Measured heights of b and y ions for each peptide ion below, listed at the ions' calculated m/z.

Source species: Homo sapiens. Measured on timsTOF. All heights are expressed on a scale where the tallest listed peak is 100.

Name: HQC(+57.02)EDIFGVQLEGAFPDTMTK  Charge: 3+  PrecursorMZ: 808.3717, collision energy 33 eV
379.201	38	y3
494.203	58	b8++
543.737	100	b9++
548.753	58	y10++
605.295	44	y11++
607.767	41	b10++
664.309	63	b11++
669.324	73	y12++
670.225	21	b5
692.328	53	y6
718.858	37	y13++
728.830	52	b12++
747.369	49	y14++
783.309	41	b6
792.859	63	b14++
839.397	39	y7
910.434	19	y8
930.377	27	b7
967.455	27	y9
987.399	43	b8
1079.495	68	y19++
1086.467	37	b9
1088.477	34	b19++
1096.498	74	y10
1139.001	26	b20++
1209.582	37	y11
1214.526	32	b10
1327.610	17	b11

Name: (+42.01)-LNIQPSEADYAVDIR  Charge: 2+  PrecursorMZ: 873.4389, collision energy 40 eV
270.145	54	b2
288.203	59	y2
383.229	71	b3
403.230	54	y3
502.298	38	y4
511.287	40	b4
573.336	17	y5
736.399	46	y6
824.415	25	b7
851.426	27	y7
895.452	34	b8
922.463	29	y8
1138.537	37	y10
1173.542	32	b10
1235.590	100	y11
1363.649	30	y12
1590.776	29	y14

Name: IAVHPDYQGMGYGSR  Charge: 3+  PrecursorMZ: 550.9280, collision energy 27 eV
262.151	8	y2
284.197	3	b3
317.171	8	b6++
319.172	8	y3
335.652	7	y6++
421.256	8	b4
428.193	7	y8++
462.732	31	b8++
482.236	30	y4
491.243	13	b9++
509.724	7	y9++
539.257	100	y5
556.763	7	b10++
585.274	10	b11++
615.764	4	y11++
633.336	4	b6
666.806	3	b12++
670.298	16	y6
684.294	4	y12++
727.319	95	y7
733.828	12	y13++
769.346	11	y14++
796.399	27	b7
855.378	4	y8
924.457	6	b8
981.479	27	b9
1018.441	3	y9
1112.519	3	b10
1169.541	4	b11
1230.521	2	y11